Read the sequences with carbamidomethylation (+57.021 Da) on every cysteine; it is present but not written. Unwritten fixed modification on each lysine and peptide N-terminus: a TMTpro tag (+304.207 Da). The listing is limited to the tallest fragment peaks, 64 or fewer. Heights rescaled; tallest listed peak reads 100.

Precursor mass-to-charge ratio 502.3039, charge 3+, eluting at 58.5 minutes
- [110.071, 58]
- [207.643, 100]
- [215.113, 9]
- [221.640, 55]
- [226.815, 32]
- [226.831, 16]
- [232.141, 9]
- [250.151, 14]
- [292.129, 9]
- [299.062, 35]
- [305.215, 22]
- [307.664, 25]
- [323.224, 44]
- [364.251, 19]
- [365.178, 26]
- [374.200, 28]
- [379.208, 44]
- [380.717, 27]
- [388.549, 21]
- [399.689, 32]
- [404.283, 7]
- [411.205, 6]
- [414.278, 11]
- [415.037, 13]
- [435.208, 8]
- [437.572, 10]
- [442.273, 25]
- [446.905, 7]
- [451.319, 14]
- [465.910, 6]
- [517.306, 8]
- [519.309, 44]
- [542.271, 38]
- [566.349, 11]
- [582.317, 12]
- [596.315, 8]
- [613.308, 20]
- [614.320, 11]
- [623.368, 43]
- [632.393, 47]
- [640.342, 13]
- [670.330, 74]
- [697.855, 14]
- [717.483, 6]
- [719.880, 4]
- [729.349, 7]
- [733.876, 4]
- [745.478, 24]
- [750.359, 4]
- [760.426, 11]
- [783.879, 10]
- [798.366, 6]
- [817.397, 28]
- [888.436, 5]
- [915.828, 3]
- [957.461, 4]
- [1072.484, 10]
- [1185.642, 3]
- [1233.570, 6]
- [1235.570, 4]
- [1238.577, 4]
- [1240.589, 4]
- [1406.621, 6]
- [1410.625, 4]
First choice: VDLLHGDK (prob. 99%)
Mods: only the fixed ones; Error: -0.5 ppm; Intensity explained: 25%; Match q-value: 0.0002; Residues whose order the peaks leave open: none
Ions assigned:
- 110.071: imm. H
- 305.215: intact tag
- 380.717: y4(2+)
- 404.283: b1
- 451.319: y1
- 519.309: b2
- 566.349: y2
- 623.368: y3
- 632.393: b3
- 717.483: a4
- 745.478: b4
- 760.426: y4

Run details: Digest: trypsin. MS instrument: Orbitrap Fusion Lumos.